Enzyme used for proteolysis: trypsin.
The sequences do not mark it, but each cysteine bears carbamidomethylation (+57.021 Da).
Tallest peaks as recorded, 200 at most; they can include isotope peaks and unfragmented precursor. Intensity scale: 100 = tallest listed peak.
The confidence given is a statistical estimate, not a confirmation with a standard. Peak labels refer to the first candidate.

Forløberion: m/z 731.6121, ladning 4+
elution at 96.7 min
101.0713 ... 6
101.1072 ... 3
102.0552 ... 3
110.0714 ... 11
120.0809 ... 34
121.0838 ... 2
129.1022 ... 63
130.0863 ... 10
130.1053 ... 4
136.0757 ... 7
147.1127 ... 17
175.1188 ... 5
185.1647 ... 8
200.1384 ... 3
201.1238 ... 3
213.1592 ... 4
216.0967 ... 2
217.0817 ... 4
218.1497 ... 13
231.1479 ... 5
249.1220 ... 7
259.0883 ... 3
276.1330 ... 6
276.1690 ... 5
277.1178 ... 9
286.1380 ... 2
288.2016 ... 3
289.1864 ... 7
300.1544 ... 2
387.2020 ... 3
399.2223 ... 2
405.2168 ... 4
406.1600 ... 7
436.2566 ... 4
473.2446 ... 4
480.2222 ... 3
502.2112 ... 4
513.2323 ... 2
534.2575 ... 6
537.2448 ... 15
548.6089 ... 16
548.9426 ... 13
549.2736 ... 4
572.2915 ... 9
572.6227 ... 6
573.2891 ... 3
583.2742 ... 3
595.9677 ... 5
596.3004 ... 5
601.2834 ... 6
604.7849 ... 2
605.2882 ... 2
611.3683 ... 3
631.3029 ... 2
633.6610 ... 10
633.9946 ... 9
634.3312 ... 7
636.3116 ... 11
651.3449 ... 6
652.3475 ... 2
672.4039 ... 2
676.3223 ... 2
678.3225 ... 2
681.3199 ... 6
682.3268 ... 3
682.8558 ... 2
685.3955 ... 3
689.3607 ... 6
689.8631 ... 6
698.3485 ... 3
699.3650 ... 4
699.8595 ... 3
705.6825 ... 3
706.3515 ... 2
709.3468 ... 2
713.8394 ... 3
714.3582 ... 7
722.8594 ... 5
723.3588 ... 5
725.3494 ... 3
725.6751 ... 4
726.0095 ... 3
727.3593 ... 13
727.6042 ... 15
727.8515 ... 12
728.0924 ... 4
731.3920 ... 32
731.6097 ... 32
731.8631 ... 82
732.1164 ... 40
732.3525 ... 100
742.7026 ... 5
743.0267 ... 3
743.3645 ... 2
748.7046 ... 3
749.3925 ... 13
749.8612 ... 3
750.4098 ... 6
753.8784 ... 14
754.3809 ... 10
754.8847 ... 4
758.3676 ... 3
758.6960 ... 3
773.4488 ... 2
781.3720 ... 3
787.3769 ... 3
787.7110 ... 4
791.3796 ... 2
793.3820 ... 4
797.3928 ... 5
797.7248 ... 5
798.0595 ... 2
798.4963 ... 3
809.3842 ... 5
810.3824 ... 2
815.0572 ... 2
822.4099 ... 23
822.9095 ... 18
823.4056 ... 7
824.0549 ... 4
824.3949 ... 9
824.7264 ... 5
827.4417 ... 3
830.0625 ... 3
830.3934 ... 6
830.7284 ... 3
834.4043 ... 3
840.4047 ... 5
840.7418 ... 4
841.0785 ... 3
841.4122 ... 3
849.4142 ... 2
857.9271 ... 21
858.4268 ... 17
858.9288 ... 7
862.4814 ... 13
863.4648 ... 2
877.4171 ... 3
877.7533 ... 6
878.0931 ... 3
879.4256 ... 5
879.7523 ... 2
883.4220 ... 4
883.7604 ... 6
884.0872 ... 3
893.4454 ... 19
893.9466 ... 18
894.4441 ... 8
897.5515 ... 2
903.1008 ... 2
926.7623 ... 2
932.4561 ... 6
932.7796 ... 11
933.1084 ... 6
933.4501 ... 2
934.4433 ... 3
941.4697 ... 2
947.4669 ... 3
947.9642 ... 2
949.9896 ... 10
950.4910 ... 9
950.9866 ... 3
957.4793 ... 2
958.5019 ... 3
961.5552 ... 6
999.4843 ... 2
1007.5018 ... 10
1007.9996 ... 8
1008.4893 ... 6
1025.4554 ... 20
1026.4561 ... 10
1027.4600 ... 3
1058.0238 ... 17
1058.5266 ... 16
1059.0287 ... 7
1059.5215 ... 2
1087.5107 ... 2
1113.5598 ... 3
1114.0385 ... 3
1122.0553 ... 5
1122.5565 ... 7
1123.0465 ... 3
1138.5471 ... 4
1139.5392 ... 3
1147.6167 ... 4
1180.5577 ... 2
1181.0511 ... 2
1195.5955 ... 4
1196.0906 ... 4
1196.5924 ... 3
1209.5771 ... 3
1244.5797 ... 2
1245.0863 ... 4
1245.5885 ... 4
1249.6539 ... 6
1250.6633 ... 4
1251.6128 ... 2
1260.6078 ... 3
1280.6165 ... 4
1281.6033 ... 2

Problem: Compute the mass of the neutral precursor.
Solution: 2922.419 Da, found by subtracting 1.00728 from the m/z and multiplying the difference by 4.

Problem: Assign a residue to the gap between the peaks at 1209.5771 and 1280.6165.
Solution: The residue matching the gap of 71.0394 is alanine (A), residue mass 71.0371.

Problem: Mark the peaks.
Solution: 147.1127 y1; 218.1497 y2; 289.1864 y3; 436.2566 y4; 651.3449 y6; 750.4098 y7; 689.3607 y12^2+; 753.8784 y13^2+; 822.4099 y14^2+; 548.6089 y14^3+; 857.9271 y15^2+; 572.2915 y15^3+; 893.4454 y16^2+; 595.9677 y16^3+; 949.9896 y17^2+; 633.6610 y17^3+; 1007.5018 y18^2+; 1058.0238 y19^2+; 705.6825 y19^3+; 1122.0553 y20^2+; 1195.5955 y21^2+; 797.3928 y21^3+; 840.4047 y22^3+; 883.4220 y23^3+; 932.4561 y24^3+; 276.1690 b2; 405.2168 b3; 534.2575 b4; 681.3199 b5; 809.3842 b6; 1025.4554 b8; 513.2323 b8^2+; 1138.5471 b9; 1209.5771 b10; 605.2882 b10^2+; 1280.6165 b11; 709.3468 b12^2+; 1087.5107 b18^2+; 725.3494 b18^3+; 758.3676 b19^3+; 1180.5577 b20^2+; 787.3769 b20^3+; 1244.5797 b21^2+; 830.0625 b21^3+; 129.1022 y1-H2O; 130.0863 y1-NH3; 200.1384 y2-H2O; 201.1238 y2-NH3; 849.4142 y15-NH3^2+; 941.4697 y17-NH3^2+; 387.2020 b3-H2O; 791.3796 b6-H2O; 101.1072 a1; 727.3593 precursor-NH3^4+; 731.6097 precursor^4+; 216.0967 internal SQ; 217.0817 internal TD; 249.1220 internal FE-CO; 276.1330 internal FQ; 277.1178 internal FE; 300.1544 internal DLA; 406.1600 internal FEE; 101.0713 imm. Q; 102.0552 imm. E; 110.0714 imm. H; 120.0809 imm. F; 121.0838 imm. F 13C; 130.1053 y1-H2O 13C; 548.9426 y14^3+ 13C; 549.2736 y14^3+ 13C2; 572.6227 y15^3+ 13C; 596.3004 y16^3+ 13C; 633.9946 y17^3+ 13C; 634.3312 y17^3+ 13C2; 652.3475 y6 13C; 682.3268 b5 13C; 689.8631 y12^2+ 13C; 727.6042 precursor-NH3^4+ 13C; 727.8515 precursor-NH3^4+ 13C2; 731.8631 precursor^4+ 13C; 732.1164 precursor^4+ 13C2; 754.3809 y13^2+ 13C; 754.8847 y13^2+ 13C2; 758.6960 b19^3+ 13C; 787.7110 b20^3+ 13C; 797.7248 y21^3+ 13C; 798.0595 y21^3+ 13C2; 810.3824 b6 13C; 822.9095 y14^2+ 13C; 823.4056 y14^2+ 13C2; 830.3934 b21^3+ 13C; 830.7284 b21^3+ 13C2; 840.7418 y22^3+ 13C; 841.0785 y22^3+ 13C2; 841.4122 y22^3+ 13C3; 858.4268 y15^2+ 13C; 858.9288 y15^2+ 13C2; 883.7604 y23^3+ 13C; 884.0872 y23^3+ 13C2; 893.9466 y16^2+ 13C; 894.4441 y16^2+ 13C2; 950.4910 y17^2+ 13C; 950.9866 y17^2+ 13C2; 1007.9996 y18^2+ 13C; 1026.4561 b8 13C; 1027.4600 b8 13C2; 1058.5266 y19^2+ 13C; 1059.0287 y19^2+ 13C2; 1059.5215 y19^2+ 13C3; 1122.5565 y20^2+ 13C; 1181.0511 b20^2+ 13C; 1196.0906 y21^2+ 13C; 1196.5924 y21^2+ 13C2; 1245.0863 b21^2+ 13C; 1245.5885 b21^2+ 13C2

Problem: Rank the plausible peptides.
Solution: KFEEFQTDLAAHEERVNEVSQFAAK - firm

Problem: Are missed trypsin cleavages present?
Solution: No cut occurred after K1 and R15, so the count is 2.

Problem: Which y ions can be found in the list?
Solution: y1, y2, y3, y4, y6, y7, y12, y13, y14, y15, y16, y17, y18, y19, y20, y21, y22, y23 and y24.